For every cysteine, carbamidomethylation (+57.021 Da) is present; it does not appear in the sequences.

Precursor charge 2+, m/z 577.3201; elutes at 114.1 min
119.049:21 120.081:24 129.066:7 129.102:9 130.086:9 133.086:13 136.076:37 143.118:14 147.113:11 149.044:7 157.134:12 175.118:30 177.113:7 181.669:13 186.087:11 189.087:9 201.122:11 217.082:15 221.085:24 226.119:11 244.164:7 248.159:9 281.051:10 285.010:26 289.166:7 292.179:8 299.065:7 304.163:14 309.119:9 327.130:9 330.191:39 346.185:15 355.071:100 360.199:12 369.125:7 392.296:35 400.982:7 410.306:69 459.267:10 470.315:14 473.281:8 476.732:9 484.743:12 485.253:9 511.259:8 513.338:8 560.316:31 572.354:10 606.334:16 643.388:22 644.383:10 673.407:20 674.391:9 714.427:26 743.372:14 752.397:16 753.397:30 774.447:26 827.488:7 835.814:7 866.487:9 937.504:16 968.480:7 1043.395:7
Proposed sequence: (-17.03)-QAGSLAALIGNR
Reliability: 0.90
Mods: cyclisation to pyroglutamate on the N-terminus; Elemental formula: C49H84N16O16; Precursor error: +0.5 ppm; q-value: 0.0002; Taxon: Mycobacterium tuberculosis; Precursor neutral mass: 1152.626 Da
Identified fragments: {"175.118": "y(1)", "714.427": "y(7)", "643.388": "y(6)", "346.185": "y(3)", "572.354": "y(5)", "459.267": "y(4)", "327.130": "b(4)", "309.119": "b(4)-H2O", "511.259": "b(6)", "289.166": "y(2)"}

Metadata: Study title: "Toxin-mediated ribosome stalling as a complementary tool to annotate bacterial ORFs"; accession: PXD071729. The sample was obtained from Mycobacterium tuberculosis H37Rv. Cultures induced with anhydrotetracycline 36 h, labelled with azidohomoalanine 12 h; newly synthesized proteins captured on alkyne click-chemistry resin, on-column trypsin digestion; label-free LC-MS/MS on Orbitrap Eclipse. Protease for the digest: trypsin. Data were collected on Orbitrap Eclipse.